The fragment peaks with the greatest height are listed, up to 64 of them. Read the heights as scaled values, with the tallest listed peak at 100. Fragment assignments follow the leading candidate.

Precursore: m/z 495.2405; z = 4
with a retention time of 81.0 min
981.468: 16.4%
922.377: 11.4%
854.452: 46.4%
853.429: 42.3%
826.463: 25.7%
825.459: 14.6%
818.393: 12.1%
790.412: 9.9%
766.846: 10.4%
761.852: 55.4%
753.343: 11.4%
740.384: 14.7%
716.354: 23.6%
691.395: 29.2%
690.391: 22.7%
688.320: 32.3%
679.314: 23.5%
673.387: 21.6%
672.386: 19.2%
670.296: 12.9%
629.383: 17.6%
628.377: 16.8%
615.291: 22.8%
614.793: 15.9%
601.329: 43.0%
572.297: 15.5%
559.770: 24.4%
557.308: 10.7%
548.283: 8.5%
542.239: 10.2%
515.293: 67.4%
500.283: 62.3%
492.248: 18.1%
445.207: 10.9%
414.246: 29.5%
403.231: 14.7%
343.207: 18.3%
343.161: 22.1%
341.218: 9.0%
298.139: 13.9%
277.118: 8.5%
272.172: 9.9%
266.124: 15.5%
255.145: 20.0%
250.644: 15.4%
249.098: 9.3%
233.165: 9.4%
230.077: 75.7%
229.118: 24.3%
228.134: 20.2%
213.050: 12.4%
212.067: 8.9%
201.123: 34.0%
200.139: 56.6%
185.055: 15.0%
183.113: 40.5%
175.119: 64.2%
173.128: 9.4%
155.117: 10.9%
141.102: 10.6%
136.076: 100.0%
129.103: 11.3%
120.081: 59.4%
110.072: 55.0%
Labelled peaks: 175.119 y1; 403.231 y3; 500.283 y4; 250.644 y4^2+; 601.329 y5; 716.354 y6; 981.468 y8; 559.770 y9^2+; 688.320 y11^2+; 761.852 y12^2+; 818.393 y13^2+; 229.118 b2; 343.161 b3; 614.793 y10-H2O^2+; 615.291 y10-NH3^2+; 679.314 y11-H2O^2+; 753.343 y12-NH3^2+; 201.123 a2; 200.139 internal NL-CO; 228.134 internal NL; 230.077 internal DN; 266.124 internal QH; 277.118 internal FE; 542.239 internal FEQH; 110.072 Imm-H; 120.081 Imm-F
Assignment: LDNLFEQHQHDTPLDR
Confidence: near certain
Backbone bonds with an ion: 11 of 15 | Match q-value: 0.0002 | Source protein: AAEL007003-PA (AaeL_AAEL007003, Q173T2) | Residues: 85-100 | Precursor neutral mass: 1976.933 Da
Further peaks fit a co-eluting peptide: RVLYASYITAAPR (3+, m/z 494.28): 272.172 y2; 343.207 y3; 414.246 y4; 515.293 y5; 628.377 y6; 690.391 b6

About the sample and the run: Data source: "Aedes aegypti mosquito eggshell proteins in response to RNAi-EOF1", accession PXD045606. Source species: Aedes aegypti aegypti. Recorded for this sample: material: eggshell from mature ovarian follicles; extract: 6 M guanidine hydrochloride extraction, gel band; time: 4 days after blood meal. Digested with trypsin. The instrument used was Q Exactive Plus.